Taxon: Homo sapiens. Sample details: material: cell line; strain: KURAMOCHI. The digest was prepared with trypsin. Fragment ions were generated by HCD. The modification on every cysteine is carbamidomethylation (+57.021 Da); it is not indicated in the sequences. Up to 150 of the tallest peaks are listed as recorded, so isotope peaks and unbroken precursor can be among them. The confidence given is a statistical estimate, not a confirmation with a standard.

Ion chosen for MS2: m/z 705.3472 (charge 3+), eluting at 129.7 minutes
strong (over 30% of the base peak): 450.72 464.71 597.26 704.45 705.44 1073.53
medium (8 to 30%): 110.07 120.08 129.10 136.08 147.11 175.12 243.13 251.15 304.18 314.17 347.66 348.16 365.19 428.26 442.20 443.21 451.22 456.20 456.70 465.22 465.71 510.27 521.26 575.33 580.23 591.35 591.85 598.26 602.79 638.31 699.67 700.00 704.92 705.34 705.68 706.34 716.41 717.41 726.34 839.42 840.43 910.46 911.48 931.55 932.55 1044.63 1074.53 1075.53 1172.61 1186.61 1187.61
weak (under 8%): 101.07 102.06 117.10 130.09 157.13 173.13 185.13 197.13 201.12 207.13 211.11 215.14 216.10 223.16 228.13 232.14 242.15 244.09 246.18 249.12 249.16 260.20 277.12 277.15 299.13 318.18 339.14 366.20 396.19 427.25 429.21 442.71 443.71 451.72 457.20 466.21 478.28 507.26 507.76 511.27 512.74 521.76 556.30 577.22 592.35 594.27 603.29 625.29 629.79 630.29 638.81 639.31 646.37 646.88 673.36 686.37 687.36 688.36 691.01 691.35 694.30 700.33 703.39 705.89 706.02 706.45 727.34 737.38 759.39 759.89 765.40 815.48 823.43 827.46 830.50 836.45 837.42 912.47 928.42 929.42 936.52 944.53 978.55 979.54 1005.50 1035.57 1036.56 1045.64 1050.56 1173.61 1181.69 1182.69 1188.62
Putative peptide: (carb)-RHEMPPHIYAITDTAYR
Estimated probability: 99%
Modifications: carbamylation on the N-terminus | Formula: C93H140N28O27S | Error: +1.6 ppm | Backbone bonds with an ion: 11 of 16 | Protein: Myosin-9 (MYH9, P35579) | Residues: 143-159 | Protein's organism: Homo sapiens | Precursor neutral mass: 2113.020 Da
Peak labels:
102.06	imm(E)
110.07	imm(H)
136.08	imm(Y)
157.13	internal AI-CO
175.12	y1
185.13	internal AI
197.13	internal IT-H2O
215.14	internal IT
223.16	internal HI-CO
249.16	internal IY-CO
251.15	internal HI
277.15	internal IY
299.13	b4^2
339.14	b5-NH3^2
347.66	b5^2
348.16	b5^2 13C
396.19	b6^2
456.20	b7-NH3^2
456.70	b7-NH3^2 13C
457.20	b7-NH3^2 13C2
464.71	b7^2
465.22	b7^2 13C
465.71	b7^2 13C2
466.21	b7^2 13C3
510.27	y4
511.27	y4 13C
512.74	b8-NH3^2
521.26	b8^2
521.76	b8^2 13C
580.23	b4-NH3
594.27	b9-NH3^2
597.26	b4
598.26	b4 13C
602.79	b9^2
603.29	b9^2 13C
625.29	y5
629.79	b10-NH3^2
630.29	b10-NH3^2 13C
638.31	b10^2
638.81	b10^2 13C
639.31	b10^2 13C2
694.30	b5
699.67	prec-NH3^3
700.00	prec-NH3^3 13C
700.33	prec-NH3^3 13C2
726.34	y6
727.34	y6 13C
759.39	y13^2
759.89	y13^2 13C
839.42	y7
840.43	y7 13C
910.46	y8
928.42	b7
929.42	b7 13C
1073.53	y9
1074.53	y9 13C
1075.53	y9 13C2
1186.61	y10
1187.61	y10 13C
1188.62	y10 13C2